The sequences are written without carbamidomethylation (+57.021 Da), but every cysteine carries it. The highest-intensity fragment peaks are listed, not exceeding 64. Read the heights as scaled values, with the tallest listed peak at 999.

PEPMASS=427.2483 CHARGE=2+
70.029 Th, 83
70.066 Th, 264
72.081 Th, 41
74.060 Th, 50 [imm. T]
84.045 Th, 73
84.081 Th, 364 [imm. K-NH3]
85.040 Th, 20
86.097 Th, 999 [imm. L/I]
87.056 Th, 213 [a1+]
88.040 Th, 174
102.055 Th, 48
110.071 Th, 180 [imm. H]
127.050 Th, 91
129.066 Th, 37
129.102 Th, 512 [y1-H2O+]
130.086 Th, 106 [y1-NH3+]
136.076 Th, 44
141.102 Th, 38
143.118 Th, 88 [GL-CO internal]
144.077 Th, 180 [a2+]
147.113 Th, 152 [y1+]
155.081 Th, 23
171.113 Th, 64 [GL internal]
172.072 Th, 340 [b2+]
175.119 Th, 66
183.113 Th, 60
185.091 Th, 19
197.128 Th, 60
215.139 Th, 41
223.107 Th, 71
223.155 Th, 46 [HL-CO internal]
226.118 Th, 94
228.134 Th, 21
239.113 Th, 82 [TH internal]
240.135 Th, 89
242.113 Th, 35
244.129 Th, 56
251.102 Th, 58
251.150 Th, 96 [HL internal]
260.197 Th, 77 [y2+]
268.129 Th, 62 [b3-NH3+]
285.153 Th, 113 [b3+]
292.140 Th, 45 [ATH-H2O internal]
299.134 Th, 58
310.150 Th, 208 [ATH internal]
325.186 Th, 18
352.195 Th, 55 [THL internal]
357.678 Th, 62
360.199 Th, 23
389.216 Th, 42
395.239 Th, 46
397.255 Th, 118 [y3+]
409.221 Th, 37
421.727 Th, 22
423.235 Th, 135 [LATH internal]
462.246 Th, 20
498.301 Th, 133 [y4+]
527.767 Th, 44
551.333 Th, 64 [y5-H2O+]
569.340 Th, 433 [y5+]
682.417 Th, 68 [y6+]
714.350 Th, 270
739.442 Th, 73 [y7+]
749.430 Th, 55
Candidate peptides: {"NGLATHLK": "99%"}
Calculated monoisotopic mass: 852.4818 Da
Precursor error: +0.3 ppm
Explained intensity: 69%
Termini: one end was not made by the enzyme
Stretches of unproven order: none

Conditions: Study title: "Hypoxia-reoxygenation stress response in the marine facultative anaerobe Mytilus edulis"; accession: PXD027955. Sampled organism(s): Mytilus edulis. Recorded for this sample: material: digestive gland mitochondria; extract: phosphoprotein enrichment; treatment: normoxic control. Digest: trypsin. The data come from Q Exactive.